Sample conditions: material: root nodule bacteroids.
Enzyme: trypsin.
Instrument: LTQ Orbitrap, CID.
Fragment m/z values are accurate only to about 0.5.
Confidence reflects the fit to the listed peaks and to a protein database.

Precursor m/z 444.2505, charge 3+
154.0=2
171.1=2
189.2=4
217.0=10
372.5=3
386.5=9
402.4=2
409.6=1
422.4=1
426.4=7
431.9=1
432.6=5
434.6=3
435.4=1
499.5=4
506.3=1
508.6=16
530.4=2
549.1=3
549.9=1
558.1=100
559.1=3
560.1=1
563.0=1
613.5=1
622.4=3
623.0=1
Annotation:
402.4 → y3 +VQR
530.4 → y4 +K
508.6 → y8++
558.1 → y9++ +V
372.5 → y9+++
622.4 → y10++ +E
217.0 → b2 +SE
499.5 → y8-H2O++
189.2 → a2
386.5 → y6++ or b10+++
Peptide call: SEVEDLKKVQR (confidence 99%)
PTMs: none; Molecular formula: C56H99N17O20; Precursor error: +3.3 ppm; Explained intensity: 81%; Bond coverage: 5 of 10; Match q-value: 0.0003; Source protein: Uncharacterized protein (GGE66_006771, A0A7W9ZZL8); Protein positions: 154-164; Organism: Rhizobium leguminosarum; Stretches of unproven order: E4-K7, V9-R11